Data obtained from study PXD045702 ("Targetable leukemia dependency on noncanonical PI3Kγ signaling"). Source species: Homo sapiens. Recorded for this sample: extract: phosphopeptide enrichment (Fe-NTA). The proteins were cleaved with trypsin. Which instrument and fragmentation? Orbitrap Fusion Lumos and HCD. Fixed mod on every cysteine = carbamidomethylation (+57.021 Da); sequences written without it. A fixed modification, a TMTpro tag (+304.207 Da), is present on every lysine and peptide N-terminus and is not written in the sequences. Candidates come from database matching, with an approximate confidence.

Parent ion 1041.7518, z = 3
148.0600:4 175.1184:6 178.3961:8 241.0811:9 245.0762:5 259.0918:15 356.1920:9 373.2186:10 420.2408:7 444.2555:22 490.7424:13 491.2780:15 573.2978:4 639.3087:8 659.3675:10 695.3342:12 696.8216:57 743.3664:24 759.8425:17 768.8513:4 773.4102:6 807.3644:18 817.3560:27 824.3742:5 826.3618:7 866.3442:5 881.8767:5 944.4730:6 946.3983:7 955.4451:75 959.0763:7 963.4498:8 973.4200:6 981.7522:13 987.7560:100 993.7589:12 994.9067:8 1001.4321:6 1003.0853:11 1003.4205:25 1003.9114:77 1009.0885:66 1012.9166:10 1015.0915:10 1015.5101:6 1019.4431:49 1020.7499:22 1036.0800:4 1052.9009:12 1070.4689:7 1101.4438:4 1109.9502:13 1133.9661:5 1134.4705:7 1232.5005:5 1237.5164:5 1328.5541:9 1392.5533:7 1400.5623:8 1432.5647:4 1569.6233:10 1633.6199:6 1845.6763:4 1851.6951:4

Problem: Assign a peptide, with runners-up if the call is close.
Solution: TCEERPAEDGS(ph)DEEDPDSM(ox)EAPTR
Reliability: secure

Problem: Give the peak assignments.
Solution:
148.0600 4 unknown
175.1184 6 y1
178.3961 8 unknown
241.0811 9 int. EE-H2O
245.0762 5 int. ED
259.0918 15 int. EE
356.1920 9 y3-NH3
373.2186 10 y3
420.2408 7 unknown
444.2555 22 y4
490.7424 13 b5^2
491.2780 15 unknown
573.2978 4 y5
639.3087 8 b8^2
659.3675 10 unknown
695.3342 12 b3
696.8216 57 b9^2
743.3664 24 y7-CH4SO
759.8425 17 b11-H3PO4^2
768.8513 4 unknown
773.4102 6 unknown
807.3644 18 y7
817.3560 27 b12-H3PO4^2
824.3742 5 b4
826.3618 7 unknown
866.3442 5 b12^2
881.8767 5 b13-H3PO4^2
944.4730 6 unknown
946.3983 7 b14-H3PO4^2
955.4451 75 y9-CH4SO
959.0763 7 unknown
963.4498 8 b5-NH3
973.4200 6 unknown
981.7522 13 unknown
987.7560 100 unknown
993.7589 12 unknown
994.9067 8 unknown
1001.4321 6 y9-H2O
1003.0853 11 unknown
1003.4205 25 unknown
1003.9114 77 b15-H3PO4^2
1009.0885 66 p-H3PO4^3
1012.9166 10 unknown
1015.0915 10 unknown
1015.5101 6 unknown
1019.4431 49 y9
1020.7499 22 unknown
1036.0800 4 p-NH3^3
1052.9009 12 b15^2
1070.4689 7 y10-CH4SO
1101.4438 4 unknown
1109.9502 13 b17-H3PO4^2
1133.9661 5 unknown
1134.4705 7 y10
1232.5005 5 unknown
1237.5164 5 unknown
1328.5541 9 y12-CH4SO
1392.5533 7 y12
1400.5623 8 unknown
1432.5647 4 unknown
1569.6233 10 unknown
1633.6199 6 y15-H3PO4
1845.6763 4 unknown
1851.6951 4 unknown

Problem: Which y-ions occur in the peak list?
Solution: y1, y3, y4, y5, y7, y9, y10 and y12.